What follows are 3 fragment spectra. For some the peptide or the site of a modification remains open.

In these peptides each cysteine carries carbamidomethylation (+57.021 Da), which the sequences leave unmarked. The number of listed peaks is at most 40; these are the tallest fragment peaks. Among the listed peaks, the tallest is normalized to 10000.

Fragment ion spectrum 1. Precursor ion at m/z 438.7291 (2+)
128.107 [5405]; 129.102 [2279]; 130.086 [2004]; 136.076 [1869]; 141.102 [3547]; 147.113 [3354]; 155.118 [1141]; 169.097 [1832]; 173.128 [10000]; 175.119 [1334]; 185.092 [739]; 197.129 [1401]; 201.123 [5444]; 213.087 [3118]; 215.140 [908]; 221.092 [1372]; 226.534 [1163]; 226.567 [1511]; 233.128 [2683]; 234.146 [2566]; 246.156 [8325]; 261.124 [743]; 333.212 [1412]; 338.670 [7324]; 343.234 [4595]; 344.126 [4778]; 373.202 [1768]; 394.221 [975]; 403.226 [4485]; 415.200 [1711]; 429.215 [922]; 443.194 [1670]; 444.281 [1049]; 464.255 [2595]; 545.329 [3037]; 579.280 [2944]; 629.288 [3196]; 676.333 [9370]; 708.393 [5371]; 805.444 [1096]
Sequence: VTPDMVSK
Confidence in the match: confident
Formula: C37H65N9O13S
Monoisotopic mass: 875.4423 Da
Backbone bonds with an ion: 6 of 7
Fragment ions:
129.102  y1-H2O+
130.086  y1-NH3+
147.113  y1+
173.128  a2+
201.123  b2+
234.146  y2+
333.212  y3+
338.670  y6++
344.126  internal PDM
443.194  internal PDMV
464.255  y4+
579.280  y5+
676.333  y6+
Likely co-fragmented peptide: APYTTPVK, charge 2, m/z 438.75; its peaks: b2+ 169.097, y3+ 343.234, y4+ 444.281, y5+ 545.329, y6+ 708.393, y7+ 805.444

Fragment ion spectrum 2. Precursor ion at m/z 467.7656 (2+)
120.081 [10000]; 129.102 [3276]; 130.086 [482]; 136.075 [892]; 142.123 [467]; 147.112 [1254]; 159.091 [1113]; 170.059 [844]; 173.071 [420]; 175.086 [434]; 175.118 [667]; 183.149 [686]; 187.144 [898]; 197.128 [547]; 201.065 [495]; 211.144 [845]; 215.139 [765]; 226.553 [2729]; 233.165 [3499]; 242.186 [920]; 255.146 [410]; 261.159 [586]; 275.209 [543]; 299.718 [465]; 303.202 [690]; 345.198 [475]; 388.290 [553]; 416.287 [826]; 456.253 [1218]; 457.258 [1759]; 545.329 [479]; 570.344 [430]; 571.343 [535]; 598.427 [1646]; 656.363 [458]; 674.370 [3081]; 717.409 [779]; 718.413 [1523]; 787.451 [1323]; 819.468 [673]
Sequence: FLEELGVK
Confidence in the match: confident
Formula: C44H71N9O13
Monoisotopic mass: 933.5171 Da
Backbone bonds with an ion: 6 of 7
Fragment ions:
120.081  Imm-F
129.102  y1-H2O+
130.086  y1-NH3+
147.112  y1+
233.165  a2+
261.159  b2+
303.202  y3+
416.287  y4+
545.329  y5+
656.363  y6-H2O+
674.370  y6+
787.451  y7+

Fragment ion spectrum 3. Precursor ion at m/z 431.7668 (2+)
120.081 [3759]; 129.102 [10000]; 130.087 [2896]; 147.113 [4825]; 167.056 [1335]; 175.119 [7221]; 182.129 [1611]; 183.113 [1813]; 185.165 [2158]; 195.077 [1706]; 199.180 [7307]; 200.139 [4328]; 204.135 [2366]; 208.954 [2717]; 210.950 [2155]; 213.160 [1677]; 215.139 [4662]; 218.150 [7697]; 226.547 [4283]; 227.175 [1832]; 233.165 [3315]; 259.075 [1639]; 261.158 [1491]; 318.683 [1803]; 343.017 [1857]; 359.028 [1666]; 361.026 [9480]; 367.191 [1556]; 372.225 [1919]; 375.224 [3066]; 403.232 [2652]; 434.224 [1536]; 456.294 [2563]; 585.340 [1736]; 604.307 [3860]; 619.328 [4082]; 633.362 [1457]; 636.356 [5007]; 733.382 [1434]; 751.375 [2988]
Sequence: IIAAYRR
Confidence in the match: leaning
Fragment ions:
175.119  y1+
199.180  a2+
227.175  b2+
318.683  y5++
375.224  y6++
619.328  y5-NH3+
636.356  y5+

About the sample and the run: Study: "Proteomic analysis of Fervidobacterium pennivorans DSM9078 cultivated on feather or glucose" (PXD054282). Species: Fervidobacterium pennivorans DSM 9078. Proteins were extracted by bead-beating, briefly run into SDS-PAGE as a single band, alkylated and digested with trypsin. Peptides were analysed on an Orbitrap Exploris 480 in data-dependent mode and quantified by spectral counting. The proteins were cleaved with trypsin. Spectra were acquired on Orbitrap Exploris 480.